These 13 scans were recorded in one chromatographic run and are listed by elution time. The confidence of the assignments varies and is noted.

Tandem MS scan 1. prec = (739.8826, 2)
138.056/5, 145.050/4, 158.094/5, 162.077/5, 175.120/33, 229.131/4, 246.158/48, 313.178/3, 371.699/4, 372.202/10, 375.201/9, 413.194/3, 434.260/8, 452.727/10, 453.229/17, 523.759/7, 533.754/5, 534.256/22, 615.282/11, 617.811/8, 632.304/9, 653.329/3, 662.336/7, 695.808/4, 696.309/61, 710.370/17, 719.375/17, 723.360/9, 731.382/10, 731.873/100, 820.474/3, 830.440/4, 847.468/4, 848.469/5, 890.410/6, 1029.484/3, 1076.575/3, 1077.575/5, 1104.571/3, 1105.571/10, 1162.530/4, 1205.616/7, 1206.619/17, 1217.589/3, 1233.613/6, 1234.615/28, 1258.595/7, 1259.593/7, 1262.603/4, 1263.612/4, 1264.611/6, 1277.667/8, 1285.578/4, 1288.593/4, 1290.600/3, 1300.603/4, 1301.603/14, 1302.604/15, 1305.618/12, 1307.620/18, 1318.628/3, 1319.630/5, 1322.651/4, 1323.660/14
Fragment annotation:
y1 +R: 175.120
y2 +A: 246.158
y3 +E: 375.201
y5 +QE: 632.304
b1 +[+304.2071]-E: 434.260
b4 +RQE: 847.468
b6 +QE: 1104.571
b7 +E: 1233.613
y1-NH3: 158.094
y2-NH3: 229.131
y5-NH3: 615.282
b4-NH3: 830.440
a6: 1076.575
a7: 1205.616
b4 13C: 848.469
Top candidate: [+304.2071]-ERQEQEEAR [confident, 98%]
Modifications: a TMTpro tag on the N-terminus; Molecular formula: C53[13C]7H100N18[15N]2O23; Intensity explained: 22%

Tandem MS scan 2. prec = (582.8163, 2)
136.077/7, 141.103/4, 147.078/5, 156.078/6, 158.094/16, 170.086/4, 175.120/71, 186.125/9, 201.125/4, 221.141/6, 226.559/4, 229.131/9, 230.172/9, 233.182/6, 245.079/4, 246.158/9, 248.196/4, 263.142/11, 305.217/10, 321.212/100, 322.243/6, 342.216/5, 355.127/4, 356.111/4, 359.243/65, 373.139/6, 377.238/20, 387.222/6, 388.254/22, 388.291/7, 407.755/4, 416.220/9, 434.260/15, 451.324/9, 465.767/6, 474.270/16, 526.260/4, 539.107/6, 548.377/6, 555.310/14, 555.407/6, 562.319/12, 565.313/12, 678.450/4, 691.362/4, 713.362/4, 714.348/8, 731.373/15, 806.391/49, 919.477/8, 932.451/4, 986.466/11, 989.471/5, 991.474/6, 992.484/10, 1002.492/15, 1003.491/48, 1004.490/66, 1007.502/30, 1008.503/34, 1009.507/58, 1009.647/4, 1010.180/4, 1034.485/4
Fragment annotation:
y1 +R: 175.120
y2 +A: 246.158
y3 +L: 359.243
y4 +D: 474.270
y6 +QE: 731.373
b1 +[+304.2071]-E: 434.260
b2 +Q: 562.319
b3 +E: 691.362
b4 +D: 806.391
b5 +L: 919.477
y1-NH3: 158.094
y2-NH3: 229.131
y3-NH3: 342.216
y6-H2O: 713.362
y6-NH3: 714.348
int. QED-H2O: 355.127
int. QED: 373.139
intact tag: 305.217
Top candidate: [+304.2071]-EQEDLAR [confident, 99%]
Modifications: a TMTpro tag on the N-terminus; Molecular formula: C42[13C]7H82N12[15N]2O18; Intensity explained: 34%

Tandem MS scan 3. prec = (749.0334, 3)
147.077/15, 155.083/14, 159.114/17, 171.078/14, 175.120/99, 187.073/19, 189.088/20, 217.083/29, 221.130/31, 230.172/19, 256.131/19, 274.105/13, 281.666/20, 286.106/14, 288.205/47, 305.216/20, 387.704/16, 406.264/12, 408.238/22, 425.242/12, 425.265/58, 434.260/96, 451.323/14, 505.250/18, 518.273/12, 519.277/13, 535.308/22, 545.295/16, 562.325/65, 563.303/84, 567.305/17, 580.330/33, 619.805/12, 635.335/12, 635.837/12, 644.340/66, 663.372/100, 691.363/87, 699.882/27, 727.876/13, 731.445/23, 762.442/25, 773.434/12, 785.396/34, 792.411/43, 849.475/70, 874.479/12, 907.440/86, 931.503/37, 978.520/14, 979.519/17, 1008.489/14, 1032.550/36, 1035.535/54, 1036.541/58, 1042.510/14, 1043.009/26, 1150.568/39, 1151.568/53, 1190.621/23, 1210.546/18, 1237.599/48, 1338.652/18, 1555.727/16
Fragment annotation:
y1 +R: 175.120
y2 +I: 288.205
y3 +H: 425.265
y4 +H: 562.325
y4++: 281.666
y5 +T: 663.372
y6 +V: 762.442
y7 +S: 849.475
y7++: 425.242
y8 +E: 978.520
y9 +G: 1035.535
y9++: 518.273
y10 +D: 1150.568
y11 +S: 1237.599
y12 +T: 1338.652
b1 +[+304.2071]-E: 434.260
b2 +E: 563.303
b3 +Q: 691.363
b4 +T: 792.411
b5 +D: 907.440
b6 +T: 1008.489
b8 +SD: 1210.546
y3-NH3: 408.238
b2-H2O: 545.295
a1: 406.264
a2: 535.308
int. TS-H2O: 171.078
int. GE: 187.073
int. TS: 189.088
int. TD: 217.083
int. GES: 274.105
intact tag: 305.216
y8 13C: 979.519
y9 13C: 1036.541
y10 13C: 1151.568
Top candidate: [+304.2071]-EEQTDTSDGESVTHHIR [confident, 99%]
Modifications: a TMTpro tag on the N-terminus; Molecular formula: C85[13C]7H146N26[15N]2O37; Intensity explained: 70%

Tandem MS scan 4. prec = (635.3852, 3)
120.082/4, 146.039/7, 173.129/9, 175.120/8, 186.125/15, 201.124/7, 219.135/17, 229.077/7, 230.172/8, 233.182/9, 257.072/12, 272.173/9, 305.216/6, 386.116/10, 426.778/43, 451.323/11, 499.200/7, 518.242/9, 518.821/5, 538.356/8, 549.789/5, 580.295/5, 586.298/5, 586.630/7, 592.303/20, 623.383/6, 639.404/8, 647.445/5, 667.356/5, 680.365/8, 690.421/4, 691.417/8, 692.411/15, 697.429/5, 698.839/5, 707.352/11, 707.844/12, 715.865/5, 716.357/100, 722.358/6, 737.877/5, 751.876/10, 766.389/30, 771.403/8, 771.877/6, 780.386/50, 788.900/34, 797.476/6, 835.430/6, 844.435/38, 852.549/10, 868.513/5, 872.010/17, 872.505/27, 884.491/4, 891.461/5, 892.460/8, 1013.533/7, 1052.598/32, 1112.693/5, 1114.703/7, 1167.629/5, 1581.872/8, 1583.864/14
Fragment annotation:
y1 +K[+304.2071]: 451.323
y2 +S: 538.356
y3 +T: 639.404
y5 +SA: 797.476
y6 +A: 868.513
y8 +PS: 1052.598
y9 +D: 1167.629
b2 +[+304.2071]-K[+304.2071]D: 852.549
b2++: 426.778
b4++ +PS: 518.821
intact tag: 305.216
Top candidate: [+304.2071]-K[+304.2071]DPSASATSK[+304.2071] [confident, 99%]
Modifications: a TMTpro tag on the N-terminus, a TMTpro tag on K1 and a TMTpro tag on K10; Molecular formula: C64[13C]21H145N15[15N]6O26; Intensity explained: 17%

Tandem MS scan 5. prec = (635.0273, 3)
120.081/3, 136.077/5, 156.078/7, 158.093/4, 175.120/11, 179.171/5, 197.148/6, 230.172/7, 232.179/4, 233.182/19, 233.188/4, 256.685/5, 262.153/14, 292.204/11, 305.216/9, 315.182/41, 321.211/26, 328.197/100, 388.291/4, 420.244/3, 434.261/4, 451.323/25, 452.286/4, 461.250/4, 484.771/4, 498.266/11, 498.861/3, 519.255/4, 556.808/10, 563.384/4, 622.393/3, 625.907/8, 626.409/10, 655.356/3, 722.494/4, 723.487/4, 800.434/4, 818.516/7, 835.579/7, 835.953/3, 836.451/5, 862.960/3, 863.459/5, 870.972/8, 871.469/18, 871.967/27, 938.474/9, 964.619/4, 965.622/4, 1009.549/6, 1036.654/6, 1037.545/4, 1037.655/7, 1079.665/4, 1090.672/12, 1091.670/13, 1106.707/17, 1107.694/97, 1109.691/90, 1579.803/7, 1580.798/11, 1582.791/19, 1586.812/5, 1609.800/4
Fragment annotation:
y1 +R: 175.120
y2 +S: 262.153
y4 +QE: 519.255
b1 +[+304.2071]-F: 452.286
b3 +VA: 622.393
y1-NH3: 158.093
Imm-F: 120.081
intact tag: 305.216
Top candidate: [+304.2071]-FVASK[+304.2071]NEQESR [probable, 90%]
Modifications: a TMTpro tag on the N-terminus and a TMTpro tag on K5; Molecular formula: C70[13C]14H137N19[15N]4O26; Intensity explained: 7%

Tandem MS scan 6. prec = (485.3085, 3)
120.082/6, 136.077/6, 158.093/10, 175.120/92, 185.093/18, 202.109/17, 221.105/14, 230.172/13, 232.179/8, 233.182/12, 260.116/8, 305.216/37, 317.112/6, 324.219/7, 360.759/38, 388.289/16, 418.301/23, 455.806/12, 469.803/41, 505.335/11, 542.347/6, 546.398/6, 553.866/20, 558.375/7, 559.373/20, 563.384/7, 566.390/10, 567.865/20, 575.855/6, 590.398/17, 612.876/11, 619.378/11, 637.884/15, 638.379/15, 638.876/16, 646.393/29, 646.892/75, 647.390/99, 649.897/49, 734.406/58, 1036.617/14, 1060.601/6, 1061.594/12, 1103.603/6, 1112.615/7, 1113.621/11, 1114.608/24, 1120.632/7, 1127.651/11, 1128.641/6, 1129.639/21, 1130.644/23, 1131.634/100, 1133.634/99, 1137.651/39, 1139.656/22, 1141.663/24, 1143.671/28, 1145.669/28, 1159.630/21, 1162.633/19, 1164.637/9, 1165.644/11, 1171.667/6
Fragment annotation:
y1 +R: 175.120
y3++ +LK[+304.2071]: 360.759
y6 +SND: 1036.617
b1 +[+304.2071]-L: 418.301
b2 +S: 505.335
b3 +N: 619.378
b4 +D: 734.406
y1-NH3: 158.093
y2-NH3: 590.398
intact tag: 305.216
Top candidate: [+304.2071]-LSNDLK[+304.2071]R [possible, 60%]

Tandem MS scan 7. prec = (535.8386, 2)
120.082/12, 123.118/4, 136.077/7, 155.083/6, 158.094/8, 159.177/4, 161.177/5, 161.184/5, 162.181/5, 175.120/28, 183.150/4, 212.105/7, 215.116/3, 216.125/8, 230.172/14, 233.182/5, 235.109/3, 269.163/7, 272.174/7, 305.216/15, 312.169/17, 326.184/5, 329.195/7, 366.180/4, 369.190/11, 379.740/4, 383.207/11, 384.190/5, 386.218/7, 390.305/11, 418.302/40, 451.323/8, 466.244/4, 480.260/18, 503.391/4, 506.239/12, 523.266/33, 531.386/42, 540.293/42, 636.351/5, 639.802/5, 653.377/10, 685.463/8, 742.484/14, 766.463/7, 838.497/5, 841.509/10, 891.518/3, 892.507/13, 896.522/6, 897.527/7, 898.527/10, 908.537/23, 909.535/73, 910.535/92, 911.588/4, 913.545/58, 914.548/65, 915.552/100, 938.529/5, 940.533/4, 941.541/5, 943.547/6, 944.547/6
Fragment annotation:
y1 +R: 175.120
y3 +PG: 329.195
y4 +G: 386.218
y6 +PG: 540.293
y7 +L: 653.377
b1 +[+304.2071]-L: 418.302
b2 +L: 531.386
b4 +PG: 685.463
b5 +G: 742.484
y1-NH3: 158.094
y2-NH3: 215.116
y3-NH3: 312.169
y4-NH3: 369.190
y6-NH3: 523.266
y7-NH3: 636.351
a1: 390.305
a2: 503.391
int. PGG: 212.105
int. PGGPG: 366.180
intact tag: 305.216
Top candidate: [+304.2071]-LLPGGPGR [confident, 98%]
Modifications: a TMTpro tag on the N-terminus; Molecular formula: C42[13C]7H84N12[15N]2O12; Intensity explained: 32%

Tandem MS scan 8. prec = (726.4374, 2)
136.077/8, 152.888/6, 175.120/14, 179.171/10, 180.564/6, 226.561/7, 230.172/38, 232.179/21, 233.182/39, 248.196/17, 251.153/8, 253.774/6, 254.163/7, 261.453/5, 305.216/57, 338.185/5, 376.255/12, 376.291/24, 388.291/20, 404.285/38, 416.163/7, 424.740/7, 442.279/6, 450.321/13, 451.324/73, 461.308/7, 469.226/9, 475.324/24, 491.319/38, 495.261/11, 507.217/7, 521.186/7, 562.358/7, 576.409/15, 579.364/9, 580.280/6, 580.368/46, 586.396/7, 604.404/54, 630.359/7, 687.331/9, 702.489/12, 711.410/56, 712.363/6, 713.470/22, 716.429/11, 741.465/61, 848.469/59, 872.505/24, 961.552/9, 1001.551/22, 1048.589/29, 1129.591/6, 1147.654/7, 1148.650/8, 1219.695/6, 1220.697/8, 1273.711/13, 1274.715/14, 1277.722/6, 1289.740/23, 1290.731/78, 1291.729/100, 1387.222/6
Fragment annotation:
y1 +K[+304.2071]: 451.324
y2 +E: 580.368
y3 +M: 711.410
y4 +H: 848.469
y4++: 424.740
y5 +L: 961.552
y6 +S: 1048.589
b1 +[+304.2071]-V: 404.285
b2 +S: 491.319
b3 +L: 604.404
b4 +H: 741.465
b5 +M: 872.505
b6 +E: 1001.551
y2-H2O: 562.358
b3-H2O: 586.396
a1: 376.291
a3: 576.409
a4: 713.470
int. LH: 251.153
int. SLH: 338.185
int. SLHM: 469.226
intact tag: 305.216
Top candidate: [+304.2071]-VSLHMEK[+304.2071] [confident, 99%]
Modifications: a TMTpro tag on the N-terminus and a TMTpro tag on K7; Molecular formula: C52[13C]14H112N12[15N]4O17S; Intensity explained: 51%

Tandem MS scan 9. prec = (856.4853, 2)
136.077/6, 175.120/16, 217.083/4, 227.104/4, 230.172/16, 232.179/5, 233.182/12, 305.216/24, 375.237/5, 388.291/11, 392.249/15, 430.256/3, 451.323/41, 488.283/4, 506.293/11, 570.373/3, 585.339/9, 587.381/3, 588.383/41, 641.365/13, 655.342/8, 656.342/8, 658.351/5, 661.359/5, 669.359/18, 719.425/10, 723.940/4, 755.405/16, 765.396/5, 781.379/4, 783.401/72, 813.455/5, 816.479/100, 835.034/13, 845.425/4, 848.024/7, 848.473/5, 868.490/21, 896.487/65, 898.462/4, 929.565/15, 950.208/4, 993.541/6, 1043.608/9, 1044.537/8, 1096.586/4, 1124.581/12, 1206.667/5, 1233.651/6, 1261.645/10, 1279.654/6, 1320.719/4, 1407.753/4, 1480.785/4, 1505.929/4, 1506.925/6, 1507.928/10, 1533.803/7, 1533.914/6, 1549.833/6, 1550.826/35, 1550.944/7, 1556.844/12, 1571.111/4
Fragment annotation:
y1 +K[+304.2071]: 451.323
y2 +H: 588.383
y3 +M: 719.425
y4 +P: 816.479
y5 +L: 929.565
y6 +N: 1043.608
y7 +Y: 1206.667
y8 +N: 1320.719
b1 +[+304.2071]-S: 392.249
b2 +N: 506.293
b3 +Y: 669.359
b4 +N: 783.401
b5 +L: 896.487
b6 +P: 993.541
b7 +M: 1124.581
b8 +H: 1261.645
y2-H2O: 570.373
b2-H2O: 488.283
b4-H2O: 765.396
a3: 641.365
a4: 755.405
a5: 868.490
a7: 1096.586
a8: 1233.651
Imm-Y: 136.077
intact tag: 305.216
Top candidate: [+304.2071]-SNYNLPMHK[+304.2071] [confident, 99%]
Modifications: a TMTpro tag on the N-terminus and a TMTpro tag on K9; Molecular formula: C64[13C]14H124N16[15N]4O20S; Intensity explained: 66%

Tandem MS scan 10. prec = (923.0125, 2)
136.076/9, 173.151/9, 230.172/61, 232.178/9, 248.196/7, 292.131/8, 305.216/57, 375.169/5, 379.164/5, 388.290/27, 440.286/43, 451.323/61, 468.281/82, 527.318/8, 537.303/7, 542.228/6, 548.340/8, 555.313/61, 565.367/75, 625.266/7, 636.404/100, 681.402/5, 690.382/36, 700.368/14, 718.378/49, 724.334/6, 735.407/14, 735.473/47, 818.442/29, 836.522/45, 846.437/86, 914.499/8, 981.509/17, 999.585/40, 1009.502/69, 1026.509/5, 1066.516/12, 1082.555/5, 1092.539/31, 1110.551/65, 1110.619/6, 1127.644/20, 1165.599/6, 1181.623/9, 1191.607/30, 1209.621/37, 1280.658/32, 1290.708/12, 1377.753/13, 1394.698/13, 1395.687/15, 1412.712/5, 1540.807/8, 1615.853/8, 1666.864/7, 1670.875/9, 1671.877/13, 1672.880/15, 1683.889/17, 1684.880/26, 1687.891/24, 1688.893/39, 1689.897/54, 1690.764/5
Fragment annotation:
y1 +K[+304.2071]: 451.323
y2 +N: 565.367
y3 +A: 636.404
y4 +V: 735.473
y5 +T: 836.522
y6 +Y: 999.585
y7 +Q: 1127.644
y8 +Y: 1290.708
y9 +S: 1377.753
b1 +[+304.2071]-Y: 468.281
b2 +S: 555.313
b3 +Y: 718.378
b4 +Q: 846.437
b5 +Y: 1009.502
b6 +T: 1110.551
b7 +V: 1209.621
b8 +A: 1280.658
b9 +N: 1394.698
y2-NH3: 548.340
y7-NH3: 1110.619
b2-H2O: 537.303
b3-H2O: 700.368
b6-H2O: 1092.539
b7-H2O: 1191.607
a1: 440.286
a2: 527.318
a3: 690.382
a4: 818.442
a5: 981.509
a6: 1082.555
a7: 1181.623
parent-NH3++: 914.499
int. YQ: 292.131
int. SYQ: 379.164
int. SYQY: 542.228
Imm-Y: 136.076
intact tag: 305.216
Top candidate: [+304.2071]-YSYQYTVANK[+304.2071] [confident, 99%]
Modifications: a TMTpro tag on the N-terminus and a TMTpro tag on K10; Molecular formula: C73[13C]14H131N15[15N]4O24; Intensity explained: 75%

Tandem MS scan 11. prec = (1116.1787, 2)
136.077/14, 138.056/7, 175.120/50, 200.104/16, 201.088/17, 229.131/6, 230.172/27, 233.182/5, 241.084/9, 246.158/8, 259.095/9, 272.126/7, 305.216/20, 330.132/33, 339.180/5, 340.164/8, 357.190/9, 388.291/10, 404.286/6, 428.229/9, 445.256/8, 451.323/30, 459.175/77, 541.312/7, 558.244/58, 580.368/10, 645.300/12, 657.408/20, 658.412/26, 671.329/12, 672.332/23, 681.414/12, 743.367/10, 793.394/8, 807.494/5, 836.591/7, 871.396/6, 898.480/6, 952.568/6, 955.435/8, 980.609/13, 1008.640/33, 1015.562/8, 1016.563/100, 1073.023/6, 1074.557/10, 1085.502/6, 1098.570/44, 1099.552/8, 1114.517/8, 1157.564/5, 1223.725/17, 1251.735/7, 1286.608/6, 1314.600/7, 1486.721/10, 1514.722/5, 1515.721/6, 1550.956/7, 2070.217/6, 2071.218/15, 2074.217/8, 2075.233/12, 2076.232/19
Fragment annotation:
y1 +K[+304.2071]: 451.323
y2 +E: 580.368
y3 +T: 681.414
y6 +SAI: 952.568
y9 +GTI: 1223.725
b1 +[+304.2071]-V: 404.286
b2 +K[+304.2071]: 836.591
b4 +GD: 1008.640
b10: 1550.956
intact tag: 305.216
Top candidate: [+304.2071]-VK[+304.2071]GDGTISAITEK[+304.2071] [probable, 90%]
Modifications: a TMTpro tag on the N-terminus, a TMTpro tag on K2 and a TMTpro tag on K13; Molecular formula: C80[13C]21H174N18[15N]6O30; Intensity explained: 15%

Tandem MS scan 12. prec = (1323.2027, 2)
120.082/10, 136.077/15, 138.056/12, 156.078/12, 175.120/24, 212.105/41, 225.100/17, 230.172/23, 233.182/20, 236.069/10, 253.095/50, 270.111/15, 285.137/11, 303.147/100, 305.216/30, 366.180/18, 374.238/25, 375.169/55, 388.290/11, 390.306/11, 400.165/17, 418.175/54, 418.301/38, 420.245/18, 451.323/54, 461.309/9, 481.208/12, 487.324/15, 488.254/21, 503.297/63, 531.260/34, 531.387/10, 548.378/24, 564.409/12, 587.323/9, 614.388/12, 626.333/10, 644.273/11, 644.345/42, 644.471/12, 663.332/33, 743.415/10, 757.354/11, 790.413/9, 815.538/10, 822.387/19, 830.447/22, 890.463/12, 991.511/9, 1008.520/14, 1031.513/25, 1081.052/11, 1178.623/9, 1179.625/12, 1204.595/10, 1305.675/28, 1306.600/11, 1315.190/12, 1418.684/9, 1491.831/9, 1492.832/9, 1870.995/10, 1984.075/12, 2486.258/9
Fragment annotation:
y1 +R: 175.120
y5: 503.297
y8 +ATD: 790.413
y10 +FA: 1008.520
y12 +AV: 1178.623
y15 +SLL: 1491.831
b1 +[+304.2071]-D: 420.245
b3 +QD: 663.332
b5 +LN: 890.463
b6 +T: 991.511
Imm-F: 120.082
Imm-Y: 136.077
intact tag: 305.216
y12 13C: 1179.625
y15 13C: 1492.832
Top candidate: [+304.2071]-DQDLNTYSLLAVFAATDGGITR [probable, 90%]
Modifications: a TMTpro tag on the N-terminus; Molecular formula: C110[13C]7H186N28[15N]2O39; Intensity explained: 21%

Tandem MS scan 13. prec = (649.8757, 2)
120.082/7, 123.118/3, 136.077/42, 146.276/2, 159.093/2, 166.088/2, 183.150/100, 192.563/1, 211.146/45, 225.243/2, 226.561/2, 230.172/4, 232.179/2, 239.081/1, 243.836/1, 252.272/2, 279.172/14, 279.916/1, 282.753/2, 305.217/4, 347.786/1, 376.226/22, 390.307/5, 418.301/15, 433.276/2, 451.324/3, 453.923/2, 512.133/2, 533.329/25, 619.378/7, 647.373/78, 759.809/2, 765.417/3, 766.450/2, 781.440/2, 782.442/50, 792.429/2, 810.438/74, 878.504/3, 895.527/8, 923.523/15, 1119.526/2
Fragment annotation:
y1 +F: 166.088
y2 +I: 279.172
y3 +P: 376.226
b1 +[+304.2071]-I: 418.301
b2 +D: 533.329
b3 +N: 647.373
b4 +Y: 810.438
b5 +I: 923.523
b4-H2O: 792.429
a1: 390.307
a3: 619.378
a4: 782.442
a5: 895.527
int. IP-CO: 183.150
int. IP: 211.146
Imm-F: 120.082
Imm-Y: 136.077
intact tag: 305.217
Top candidate: [+304.2071]-IDNYIPIF [probable, 95%]
Modifications: a TMTpro tag on the N-terminus; Molecular formula: C57[13C]7H96N10[15N]2O16; Intensity explained: 92%

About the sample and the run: Organism of origin: Mus musculus. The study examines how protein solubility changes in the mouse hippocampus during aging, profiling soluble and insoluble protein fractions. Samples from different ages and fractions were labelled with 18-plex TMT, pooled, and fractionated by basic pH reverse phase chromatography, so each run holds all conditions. The proteins underwent trypsin digestion. Fragment spectra were generated by HCD and measured on Orbitrap Exploris 480.